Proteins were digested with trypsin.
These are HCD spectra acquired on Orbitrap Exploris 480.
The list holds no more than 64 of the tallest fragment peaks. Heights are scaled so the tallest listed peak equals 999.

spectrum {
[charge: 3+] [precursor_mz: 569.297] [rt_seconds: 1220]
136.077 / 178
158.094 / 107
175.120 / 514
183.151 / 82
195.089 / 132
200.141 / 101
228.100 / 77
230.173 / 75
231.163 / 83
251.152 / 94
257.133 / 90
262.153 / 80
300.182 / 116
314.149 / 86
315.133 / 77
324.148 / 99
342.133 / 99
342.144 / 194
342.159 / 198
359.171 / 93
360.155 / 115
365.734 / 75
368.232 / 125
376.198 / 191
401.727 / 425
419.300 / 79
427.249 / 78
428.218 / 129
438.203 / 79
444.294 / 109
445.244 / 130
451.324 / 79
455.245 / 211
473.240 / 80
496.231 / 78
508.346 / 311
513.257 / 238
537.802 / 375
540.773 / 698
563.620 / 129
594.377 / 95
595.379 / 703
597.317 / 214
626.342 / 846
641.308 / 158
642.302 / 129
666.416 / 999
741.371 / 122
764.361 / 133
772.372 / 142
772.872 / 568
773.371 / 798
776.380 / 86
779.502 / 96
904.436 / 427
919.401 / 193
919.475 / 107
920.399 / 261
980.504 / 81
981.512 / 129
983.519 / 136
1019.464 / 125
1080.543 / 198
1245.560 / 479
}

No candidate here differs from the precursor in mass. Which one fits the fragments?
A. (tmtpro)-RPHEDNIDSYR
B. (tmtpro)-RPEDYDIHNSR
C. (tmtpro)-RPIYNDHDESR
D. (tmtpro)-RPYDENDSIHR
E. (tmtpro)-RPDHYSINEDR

Chosen: B ((tmtpro)-RPEDYDIHNSR).

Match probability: 0.99
Marked peaks: 136.077 (Y immonium), 158.094 (y1-17), 175.120 (y1), 231.163 (b1(2+)), 257.133 (y4(2+)), 262.153 (y2), 342.133 (int(PED)), 359.171 (y3-17), 376.198 (y3), 401.727 (b4(2+)), 496.231 (y4-17), 513.257 (y4), 540.773 (b6(2+)), 563.620 (p-17(3+)), 597.317 (b7(2+)), 626.342 (y5), 741.371 (y6), 904.436 (y7), 1019.464 (y8), 1080.543 (b6), 1245.560 (y10)